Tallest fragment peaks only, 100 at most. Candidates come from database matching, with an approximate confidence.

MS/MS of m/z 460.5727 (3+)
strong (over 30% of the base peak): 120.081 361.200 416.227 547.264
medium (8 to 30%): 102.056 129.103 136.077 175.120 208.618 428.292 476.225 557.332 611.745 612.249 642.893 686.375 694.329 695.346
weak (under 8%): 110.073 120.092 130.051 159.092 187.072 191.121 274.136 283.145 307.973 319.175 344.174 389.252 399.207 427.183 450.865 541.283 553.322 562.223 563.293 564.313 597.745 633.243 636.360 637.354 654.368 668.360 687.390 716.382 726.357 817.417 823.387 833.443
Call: KLSVEEFADWR
Confidence in the match: confident, 99%
Next best: none found
Chemical formula: C63H94N16O19
Intensity explained: 57%
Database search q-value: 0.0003
Ion assignments: 120.08 -> immonium F, 361.20 -> y2, 547.26 -> y4, 476.23 -> y3, 686.38 -> b6, 102.06 -> immonium E, 175.12 -> y1, 694.33 -> y5, 428.29 -> b4, 557.33 -> b5, 159.09 -> immonium W, 668.36 -> b6-H2O, 344.17 -> y2-NH3, 833.44 -> b7, 274.14 -> y4^2, 187.07 -> internal AD

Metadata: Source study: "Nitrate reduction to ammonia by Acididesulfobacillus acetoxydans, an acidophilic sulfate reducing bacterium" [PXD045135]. The origin of the sample is Acididesulfobacillus acetoxydans. Conditions of this sample: strain: DSM 29876; material: cells; medium: anoxic basal medium with glycerol and yeast extract; time: mid-exponential phase; treatment: nitrate as electron acceptor (20 mM nitrate). Proteolytic enzyme: trypsin. Acquisition: HCD on Orbitrap Exploris 480.